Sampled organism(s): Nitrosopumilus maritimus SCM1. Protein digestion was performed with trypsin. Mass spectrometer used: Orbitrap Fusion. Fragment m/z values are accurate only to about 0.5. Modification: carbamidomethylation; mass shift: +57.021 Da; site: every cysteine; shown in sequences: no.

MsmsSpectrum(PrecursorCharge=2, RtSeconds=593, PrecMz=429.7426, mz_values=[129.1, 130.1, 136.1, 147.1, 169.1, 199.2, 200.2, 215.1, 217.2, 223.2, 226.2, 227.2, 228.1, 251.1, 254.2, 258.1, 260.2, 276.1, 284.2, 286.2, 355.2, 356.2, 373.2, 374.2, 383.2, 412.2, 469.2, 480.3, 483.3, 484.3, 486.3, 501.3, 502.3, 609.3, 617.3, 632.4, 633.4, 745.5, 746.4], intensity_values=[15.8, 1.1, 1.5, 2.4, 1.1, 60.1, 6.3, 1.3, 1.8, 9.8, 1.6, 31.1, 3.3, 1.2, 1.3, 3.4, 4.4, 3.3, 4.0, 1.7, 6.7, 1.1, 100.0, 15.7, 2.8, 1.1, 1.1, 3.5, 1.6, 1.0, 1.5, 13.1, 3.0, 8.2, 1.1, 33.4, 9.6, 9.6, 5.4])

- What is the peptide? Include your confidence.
  IIMKPEGA
Probability: 99%

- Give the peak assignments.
  129.1 y(2)-H2O, 147.1 y(2), 199.2 a(2), 227.2 b(2), 258.1 y(3)-H2O, 276.1 y(3), 355.2 y(4)-H2O, 356.2 y(4)-H2O isotope, 373.2 y(4), 374.2 y(4) isotope, 501.3 y(5), 502.3 y(5) isotope, 632.4 y(6), 633.4 y(6) isotope, 745.5 y(7), 746.4 y(7) isotope

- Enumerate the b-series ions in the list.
  b2.

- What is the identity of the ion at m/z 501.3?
  At m/z 501.3: y(5), corresponding to the last 5 residues (KPEGA), charge 1+.